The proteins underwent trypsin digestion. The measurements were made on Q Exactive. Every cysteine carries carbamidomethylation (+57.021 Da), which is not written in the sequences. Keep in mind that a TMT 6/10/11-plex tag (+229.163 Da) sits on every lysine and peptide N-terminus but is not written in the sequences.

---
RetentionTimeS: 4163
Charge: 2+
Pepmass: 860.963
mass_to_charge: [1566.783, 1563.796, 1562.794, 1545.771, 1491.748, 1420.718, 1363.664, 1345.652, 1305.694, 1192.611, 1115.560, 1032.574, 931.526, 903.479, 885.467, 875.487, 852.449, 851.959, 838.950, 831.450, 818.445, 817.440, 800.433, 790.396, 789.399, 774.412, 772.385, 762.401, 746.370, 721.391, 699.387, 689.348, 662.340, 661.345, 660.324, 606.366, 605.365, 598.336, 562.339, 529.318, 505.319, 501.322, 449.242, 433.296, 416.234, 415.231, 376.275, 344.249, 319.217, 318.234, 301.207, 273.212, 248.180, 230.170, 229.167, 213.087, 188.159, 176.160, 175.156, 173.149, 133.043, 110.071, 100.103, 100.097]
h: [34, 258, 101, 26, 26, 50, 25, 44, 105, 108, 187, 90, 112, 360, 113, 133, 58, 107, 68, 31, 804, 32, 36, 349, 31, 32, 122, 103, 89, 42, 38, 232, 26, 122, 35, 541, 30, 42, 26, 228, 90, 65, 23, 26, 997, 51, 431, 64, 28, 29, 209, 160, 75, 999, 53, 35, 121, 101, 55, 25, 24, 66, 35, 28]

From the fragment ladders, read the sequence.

Neutral precursor mass: 1719.911 Da, from m/z 860.963 at charge 2+.

Take water plus a proton (19.018) as the start and read the y series from the C-terminus:
y1 376.275: +357.257 = K(+229.16)
y2 505.319: +129.044 = E
y3 606.366: +101.047 = T
y4 721.391: +115.025 = D
y5 818.445: +97.054 = P
y6 931.526: +113.081 = L/I
y7 1032.574: +101.048 = T
y8 1192.611: +160.037 = C(+57.02)
y9 1305.694: +113.083 = L/I
y10 1420.718: +115.024 = D
Difference between MH+ and the last y ion: 300.20 = A with the terminal +229.16

b ladder as read from the N-terminus, with a proton (1.007) as the base:
b1 301.207: +300.200 = A with the terminal +229.16
b2 416.234: +115.027 = D
b3 529.318: +113.084 = L/I
b4 689.348: +160.030 = C(+57.02)
b5 790.396: +101.048 = T
b6 903.479: +113.083 = L/I
b8 1115.560: +212.081 = maybe D + P; order not shown
b10 1345.652: +230.092 = maybe E + T, or M + V; order not shown
Step from the final b ion to the whole peptide (MH+ - H2O): 357.26 = K(+229.16)

The match is ADICTLPDTEK (calculated mass 1719.912 Da). Note that the steps do not separate L from I.

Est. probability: 99%
Annotated peaks: intact tag 230.170 | b2 416.234 | y5 818.445 | y3 606.366 | y1 376.275 | b6 903.479 | b5 790.396 | b4 689.348 | b3 529.318 | b1 301.207 | b8 1115.560 | a1 273.212 | a6 875.487 | b5-H2O 772.385 | b6-H2O 885.467 | y6 931.526 | y8 1192.611 | prec-H2O++ 851.959 | y9 1305.694 | a5 762.401 | y7 1032.574 | y2 505.319 | a3 501.322 | prec-NH3++ 852.449 | y10 1420.718 | b10 1345.652 | y4 721.391 | y5-H2O 800.433 | PD internal 213.087 | imm(C(cam)) 133.043